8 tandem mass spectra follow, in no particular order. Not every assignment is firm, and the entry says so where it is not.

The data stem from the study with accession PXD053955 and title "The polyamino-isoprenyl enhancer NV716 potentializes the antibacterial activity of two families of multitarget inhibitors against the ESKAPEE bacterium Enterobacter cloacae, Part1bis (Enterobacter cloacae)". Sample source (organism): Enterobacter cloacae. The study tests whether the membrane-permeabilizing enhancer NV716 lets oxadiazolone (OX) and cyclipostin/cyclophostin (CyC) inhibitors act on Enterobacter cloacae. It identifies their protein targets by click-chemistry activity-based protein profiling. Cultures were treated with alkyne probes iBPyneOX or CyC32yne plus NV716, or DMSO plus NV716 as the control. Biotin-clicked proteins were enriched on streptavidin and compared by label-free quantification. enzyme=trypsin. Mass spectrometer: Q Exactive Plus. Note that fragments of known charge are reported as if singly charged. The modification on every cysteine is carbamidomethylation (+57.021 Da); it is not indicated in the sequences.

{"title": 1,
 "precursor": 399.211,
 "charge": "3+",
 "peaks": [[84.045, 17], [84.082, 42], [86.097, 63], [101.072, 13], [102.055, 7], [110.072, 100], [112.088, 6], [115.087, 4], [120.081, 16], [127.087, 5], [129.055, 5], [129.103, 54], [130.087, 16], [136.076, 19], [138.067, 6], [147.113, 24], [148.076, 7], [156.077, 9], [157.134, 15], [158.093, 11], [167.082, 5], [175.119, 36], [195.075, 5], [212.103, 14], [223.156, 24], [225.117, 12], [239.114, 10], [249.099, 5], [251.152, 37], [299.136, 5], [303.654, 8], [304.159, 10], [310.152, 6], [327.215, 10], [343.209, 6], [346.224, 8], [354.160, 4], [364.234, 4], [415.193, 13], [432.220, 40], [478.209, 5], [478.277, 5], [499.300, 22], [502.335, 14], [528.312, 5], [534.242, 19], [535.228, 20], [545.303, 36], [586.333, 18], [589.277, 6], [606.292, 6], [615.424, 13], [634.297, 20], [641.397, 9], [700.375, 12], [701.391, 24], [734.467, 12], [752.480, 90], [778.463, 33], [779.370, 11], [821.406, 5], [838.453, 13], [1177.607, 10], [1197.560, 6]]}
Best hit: QTQHGVIQER
Certainty: moderate
Runners-up: QTQHGVLQER [very weak]
I/L variants: identical fragment masses.
Assigned peaks (first sequence): y1 175.119, y2 304.159, y3 432.220, y4 545.303, y6 701.391, y7 838.453, y1-NH3 158.093, y3-NH3 415.193, b2-H2O 212.103, b4-NH3 478.209, b4-H2O²⁺ 239.114, b5-H2O 534.242, b5-NH3 535.228, b6-NH3 634.297, a1 101.072, immonium E-H2O 84.045, immonium L/I 86.097, immonium E 102.055, immonium H 110.072, immonium R-NH3 112.088

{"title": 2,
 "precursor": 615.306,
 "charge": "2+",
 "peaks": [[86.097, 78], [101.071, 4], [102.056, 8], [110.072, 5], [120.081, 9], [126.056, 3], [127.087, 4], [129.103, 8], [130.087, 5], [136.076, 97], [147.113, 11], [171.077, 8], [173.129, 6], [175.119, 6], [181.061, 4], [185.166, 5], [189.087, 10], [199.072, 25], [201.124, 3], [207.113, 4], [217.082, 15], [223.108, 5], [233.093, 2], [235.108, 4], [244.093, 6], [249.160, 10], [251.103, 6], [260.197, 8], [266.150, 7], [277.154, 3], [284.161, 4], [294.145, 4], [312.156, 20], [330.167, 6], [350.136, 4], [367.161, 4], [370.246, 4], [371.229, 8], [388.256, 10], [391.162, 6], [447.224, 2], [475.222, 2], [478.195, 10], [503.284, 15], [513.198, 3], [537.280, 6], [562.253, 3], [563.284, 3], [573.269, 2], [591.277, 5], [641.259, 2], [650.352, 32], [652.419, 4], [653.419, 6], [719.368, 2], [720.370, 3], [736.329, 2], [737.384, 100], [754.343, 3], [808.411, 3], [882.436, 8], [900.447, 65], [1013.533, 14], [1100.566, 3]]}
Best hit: ESLYSFDQLK
Certainty: very strong
Modifications: none; Share of listed intensity explained: 87%; Bonds covered: 9 of 9
Assigned peaks: y1 147.113, y2 260.197, y3 388.256, y4 503.284, y5 650.352, y6 737.384, y7 900.447, y8 1013.533, y9 1100.566, b2 217.082, b3 330.167, y1-H2O 129.103, y1-NH3 130.087, y3-H2O 370.246, y3-NH3 371.229, y6-H2O 719.368, y7-H2O 882.436, b2-H2O 199.072, b3-H2O 312.156, b4-H2O 475.222, b5-H2O 562.253, a1 102.056, a2 189.087, internal SL-CO 173.129, internal SL 201.124, internal SF-CO 207.113, internal YS-CO 223.108, internal YS-H2O 233.093, internal SF 235.108, internal DQ 244.093, internal LY-CO 249.160, internal YS 251.103, internal LY 277.154, internal SFD 350.136, internal FDQ 391.162, internal SFDQ 478.195, internal YSFD 513.198, immonium L/I 86.097, immonium Q 101.071, immonium F 120.081, immonium Y 136.076

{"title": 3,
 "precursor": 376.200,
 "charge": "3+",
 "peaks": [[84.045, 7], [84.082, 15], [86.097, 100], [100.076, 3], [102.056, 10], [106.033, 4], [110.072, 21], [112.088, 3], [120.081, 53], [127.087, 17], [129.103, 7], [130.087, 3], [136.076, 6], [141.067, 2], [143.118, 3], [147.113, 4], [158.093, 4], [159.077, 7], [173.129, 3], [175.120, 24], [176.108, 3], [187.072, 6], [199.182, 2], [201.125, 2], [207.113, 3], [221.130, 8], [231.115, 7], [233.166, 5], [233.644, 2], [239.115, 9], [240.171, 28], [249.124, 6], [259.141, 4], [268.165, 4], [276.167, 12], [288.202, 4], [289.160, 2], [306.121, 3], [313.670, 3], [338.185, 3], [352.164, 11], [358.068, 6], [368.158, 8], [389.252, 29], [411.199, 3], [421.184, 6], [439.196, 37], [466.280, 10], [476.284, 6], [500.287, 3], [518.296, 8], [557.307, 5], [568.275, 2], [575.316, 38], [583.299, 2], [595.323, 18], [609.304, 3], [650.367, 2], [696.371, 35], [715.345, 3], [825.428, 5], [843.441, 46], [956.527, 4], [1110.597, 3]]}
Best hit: HTEALGELTR
Certainty: very strong
Modifications: none; Share of listed intensity explained: 49%; Bonds covered: 8 of 9
Assigned peaks: y1 175.120, y2 276.167, y3 389.252, y4 518.296, y5 575.316, b2 239.115, b3 368.158, b4 439.196, b6 609.304, y1-NH3 158.093, y2-NH3 259.141, y4-H2O 500.287, y5-H2O 557.307, b4-H2O 421.184, a4 411.199, internal GE-CO 159.077, internal GE 187.072, immonium E-H2O 84.045, immonium L/I 86.097, immonium E 102.056, immonium H 110.072, immonium R-NH3 112.088

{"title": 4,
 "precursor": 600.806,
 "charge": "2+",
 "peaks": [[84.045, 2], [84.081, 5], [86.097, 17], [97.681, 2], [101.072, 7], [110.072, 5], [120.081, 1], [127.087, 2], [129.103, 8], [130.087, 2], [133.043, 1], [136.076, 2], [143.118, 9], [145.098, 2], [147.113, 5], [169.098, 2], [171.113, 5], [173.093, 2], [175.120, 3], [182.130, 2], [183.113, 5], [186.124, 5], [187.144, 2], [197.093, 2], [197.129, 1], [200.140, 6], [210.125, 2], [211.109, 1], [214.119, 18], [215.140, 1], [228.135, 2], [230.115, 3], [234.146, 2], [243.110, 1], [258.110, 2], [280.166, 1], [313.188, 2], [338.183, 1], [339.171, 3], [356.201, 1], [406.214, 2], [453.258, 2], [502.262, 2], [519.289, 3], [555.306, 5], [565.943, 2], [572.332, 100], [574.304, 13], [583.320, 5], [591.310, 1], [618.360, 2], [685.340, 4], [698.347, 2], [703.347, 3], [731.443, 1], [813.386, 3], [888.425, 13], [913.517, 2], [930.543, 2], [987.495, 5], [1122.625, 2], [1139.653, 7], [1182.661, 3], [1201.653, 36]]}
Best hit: VNVGQEPACVK
Certainty: very strong
Modifications: only the fixed ones; Share of listed intensity explained: 27%; Bonds covered: 6 of 10
Assigned peaks: y1 147.113, y3 406.214, y5 574.304, y6 703.347, y8 888.425, y9 987.495, b2 214.119, b3 313.188, y1-H2O 129.103, y1-NH3 130.087, y6-H2O 685.340, y7-H2O 813.386, b2-NH3 197.093, a2 186.124, immonium E-H2O 84.045, immonium K-NH3 84.081, immonium Q 101.072, immonium C(cam) 133.043

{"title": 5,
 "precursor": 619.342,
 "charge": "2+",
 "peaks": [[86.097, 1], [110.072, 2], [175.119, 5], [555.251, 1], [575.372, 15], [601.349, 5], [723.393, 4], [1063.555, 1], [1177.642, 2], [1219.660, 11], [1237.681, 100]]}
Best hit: ASISRPVSHQR
Certainty: weak
Assigned peaks: y1 175.119, y6 723.393, b10 1063.555, parent 1237.681, immonium L/I 86.097, immonium H 110.072

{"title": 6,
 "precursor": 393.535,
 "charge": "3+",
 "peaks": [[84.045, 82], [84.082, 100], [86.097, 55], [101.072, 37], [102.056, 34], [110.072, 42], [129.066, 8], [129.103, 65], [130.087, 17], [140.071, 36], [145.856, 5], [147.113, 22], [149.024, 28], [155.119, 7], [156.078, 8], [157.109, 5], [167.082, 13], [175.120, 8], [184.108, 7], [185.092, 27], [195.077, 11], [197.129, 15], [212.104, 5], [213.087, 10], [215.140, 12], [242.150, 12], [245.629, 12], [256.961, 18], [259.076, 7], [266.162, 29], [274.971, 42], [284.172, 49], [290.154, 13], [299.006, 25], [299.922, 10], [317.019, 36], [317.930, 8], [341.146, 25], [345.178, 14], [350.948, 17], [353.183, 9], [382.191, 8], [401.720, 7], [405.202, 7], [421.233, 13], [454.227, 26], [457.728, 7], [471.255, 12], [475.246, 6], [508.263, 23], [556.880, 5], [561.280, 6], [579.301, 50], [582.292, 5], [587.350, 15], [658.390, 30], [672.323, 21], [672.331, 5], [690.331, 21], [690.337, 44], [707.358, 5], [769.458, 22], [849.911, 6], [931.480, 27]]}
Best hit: QTELQASHHK
Certainty: very strong
Modifications: none; Share of listed intensity explained: 59%; Bonds covered: 7 of 9
Assigned peaks: y1 147.113, y2 284.172, y3 421.233, y4 508.263, y5 579.301, y5²⁺ 290.154, y6 707.358, y8²⁺ 475.246, y1-H2O 129.103, y1-NH3 130.087, y2-H2O 266.162, y4-H2O²⁺ 245.629, y6-NH3 690.331, y6-H2O²⁺ 345.178, y7-H2O²⁺ 401.720, y8-H2O 931.480, b2-H2O 212.104, b2-NH3 213.087, b3-H2O 341.146, b4-H2O 454.227, b5-H2O 582.292, a1 101.072, immonium E-H2O 84.045, immonium K-NH3 84.082, immonium L/I 86.097, immonium E 102.056, immonium H 110.072

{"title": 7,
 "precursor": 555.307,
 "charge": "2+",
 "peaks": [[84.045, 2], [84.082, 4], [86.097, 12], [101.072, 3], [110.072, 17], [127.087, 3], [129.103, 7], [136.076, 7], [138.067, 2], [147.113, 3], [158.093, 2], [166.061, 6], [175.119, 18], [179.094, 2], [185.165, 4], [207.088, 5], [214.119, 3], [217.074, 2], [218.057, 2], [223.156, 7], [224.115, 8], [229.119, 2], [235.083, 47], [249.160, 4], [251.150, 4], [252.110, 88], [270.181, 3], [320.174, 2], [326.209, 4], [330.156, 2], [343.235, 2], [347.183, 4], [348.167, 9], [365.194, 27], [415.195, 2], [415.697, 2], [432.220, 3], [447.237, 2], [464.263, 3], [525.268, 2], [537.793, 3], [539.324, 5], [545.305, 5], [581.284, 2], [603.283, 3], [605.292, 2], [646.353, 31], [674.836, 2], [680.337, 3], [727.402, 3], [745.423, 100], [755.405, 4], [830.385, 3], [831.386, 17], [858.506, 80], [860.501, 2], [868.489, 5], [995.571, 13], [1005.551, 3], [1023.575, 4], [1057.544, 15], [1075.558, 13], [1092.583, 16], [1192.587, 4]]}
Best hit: NHIVTLQER
Certainty: very strong
Modifications: none; Share of listed intensity explained: 72%; Bonds covered: 7 of 8
Assigned peaks: y1 175.119, y3 432.220, y4 545.305, y5 646.353, y6 745.423, y7 858.506, y8 995.571, b2 252.110, b3 365.194, b4 464.263, y1-NH3 158.093, y3-NH3 415.195, b2-NH3 235.083, b3-H2O 347.183, b3-NH3 348.167, b4-NH3 447.237, a2 224.115, internal HI-CO 223.156, internal HI 251.150, immonium E-H2O 84.045, immonium L/I 86.097, immonium Q 101.072, immonium H 110.072

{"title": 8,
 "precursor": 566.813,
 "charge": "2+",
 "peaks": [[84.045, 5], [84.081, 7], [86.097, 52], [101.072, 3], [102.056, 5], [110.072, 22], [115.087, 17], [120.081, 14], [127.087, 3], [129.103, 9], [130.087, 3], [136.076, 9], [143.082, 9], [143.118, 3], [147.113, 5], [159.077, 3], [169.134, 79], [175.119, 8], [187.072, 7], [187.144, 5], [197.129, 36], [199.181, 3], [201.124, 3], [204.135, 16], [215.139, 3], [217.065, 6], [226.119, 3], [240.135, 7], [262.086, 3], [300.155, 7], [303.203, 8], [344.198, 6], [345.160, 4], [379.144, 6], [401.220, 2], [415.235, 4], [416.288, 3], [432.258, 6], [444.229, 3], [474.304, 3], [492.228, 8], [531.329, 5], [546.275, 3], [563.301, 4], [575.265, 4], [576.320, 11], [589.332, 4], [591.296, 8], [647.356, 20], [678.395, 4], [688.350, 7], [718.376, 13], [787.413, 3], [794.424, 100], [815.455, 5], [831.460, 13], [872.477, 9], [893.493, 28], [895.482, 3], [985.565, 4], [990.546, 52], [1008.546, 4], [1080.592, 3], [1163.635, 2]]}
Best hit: AAPVFACLVGK
Certainty: very strong
Modifications: only the fixed ones; Share of listed intensity explained: 72%; Bonds covered: 9 of 10
Assigned peaks: y1 147.113, y2 204.135, y3 303.203, y4 416.288, y5 576.320, y6 647.356, y7 794.424, y8 893.493, y9 990.546, b2 143.082, b3 240.135, y1-H2O 129.103, y1-NH3 130.087, a2 115.087, internal PV-CO 169.134, internal PV 197.129, internal PVF 344.198, internal ACL 345.160, internal FAC 379.144, internal APVF 415.235, internal ACLV 444.229, internal FACL 492.228, internal PVFAC 575.265, internal PVFACL 688.350, immonium K-NH3 84.081, immonium L/I 86.097, immonium F 120.081